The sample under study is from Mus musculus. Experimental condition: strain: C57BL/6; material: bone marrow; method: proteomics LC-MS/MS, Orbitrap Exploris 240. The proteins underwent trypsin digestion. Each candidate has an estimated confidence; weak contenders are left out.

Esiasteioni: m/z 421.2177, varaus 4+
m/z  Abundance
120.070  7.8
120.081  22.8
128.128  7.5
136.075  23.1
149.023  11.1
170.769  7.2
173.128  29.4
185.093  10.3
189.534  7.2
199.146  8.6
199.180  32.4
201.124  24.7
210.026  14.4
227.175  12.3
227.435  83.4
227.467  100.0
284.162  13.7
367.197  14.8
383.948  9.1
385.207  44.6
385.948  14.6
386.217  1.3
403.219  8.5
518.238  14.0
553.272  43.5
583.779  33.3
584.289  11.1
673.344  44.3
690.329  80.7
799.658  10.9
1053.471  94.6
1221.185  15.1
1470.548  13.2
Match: SITTIIDTFHQYSR, probability 90%
Modifications: none
Protein match: Protein S100-A9 (S100a9, P31725)
Protein positions: 12-25
Precursor neutral mass: 1680.842 Da
Residues the ladder does not order: S1-I2, D7-F9, Q11-R14
Peak assignments:
ion	m/z
y8	1053.471
y5	690.329
b4-18	385.207
y4	553.272
y9^2	583.779
int(II-28)	199.180
a2	173.128
b2	201.124
immonium Y	136.075
immonium F	120.081
y8-18^2	518.238
b3-18	284.162
int(II)	227.175
b4	403.219